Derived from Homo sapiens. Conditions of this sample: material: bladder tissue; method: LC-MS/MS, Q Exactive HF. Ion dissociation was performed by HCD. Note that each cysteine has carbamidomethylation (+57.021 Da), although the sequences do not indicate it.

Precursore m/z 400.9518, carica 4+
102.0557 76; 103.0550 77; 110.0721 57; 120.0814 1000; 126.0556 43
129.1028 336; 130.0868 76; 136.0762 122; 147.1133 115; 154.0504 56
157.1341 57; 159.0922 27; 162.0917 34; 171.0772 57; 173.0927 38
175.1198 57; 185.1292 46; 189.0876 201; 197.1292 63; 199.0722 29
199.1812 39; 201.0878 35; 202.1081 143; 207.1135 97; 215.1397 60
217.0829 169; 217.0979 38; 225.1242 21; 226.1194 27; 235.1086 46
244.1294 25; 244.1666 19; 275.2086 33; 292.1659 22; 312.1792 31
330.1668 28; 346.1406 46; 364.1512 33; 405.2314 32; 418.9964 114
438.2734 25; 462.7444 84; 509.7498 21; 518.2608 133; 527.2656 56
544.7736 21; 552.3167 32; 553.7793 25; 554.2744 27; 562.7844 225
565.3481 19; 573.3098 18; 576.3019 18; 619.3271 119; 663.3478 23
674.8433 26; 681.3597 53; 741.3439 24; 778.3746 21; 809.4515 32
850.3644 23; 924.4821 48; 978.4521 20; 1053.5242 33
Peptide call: FSELAEDKENYKK
Certainty: high
Not ruled out: none found
Precursor mass error: +0.0 ppm; Cleavages seen: 11 of 12; Source protein: Heat shock protein HSP 90-beta (HSP90AB1, P08238); Taxon: Homo sapiens; Measured neutral mass: 1599.778 Da; Order taken from the database: F1-S2
Labelled peaks: E immonium (102.0557), F immonium (120.0814), y1-H2O (129.1028), y1-NH3 (130.0868), Y immonium (136.0762), y1 (147.1133), int. LA-CO (157.1341), int. AE-CO (173.0927), int. LA (185.1292), int. SE-CO (189.0876), int. SE-H2O (199.0722), int. AE (201.0878), a2 (207.1135), int. SE (217.0829), b2-H2O (217.0979), b2 (235.1086), int. DK (244.1294), y2 (275.2086), int. YK (292.1659), int. SEL (330.1668), b3-H2O (346.1406), b3 (364.1512), y6++ (405.2314), y3 (438.2734), y7++ (462.7444), y8-H2O++ (518.2608), y8++ (527.2656), y4 (552.3167), y9-H2O++ (553.7793), y9-NH3++ (554.2744), y9++ (562.7844), y10++ (619.3271), y5-H2O (663.3478), y11-H2O++ (674.8433), y5 (681.3597), y6 (809.4515), y7 (924.4821), y8 (1053.5242)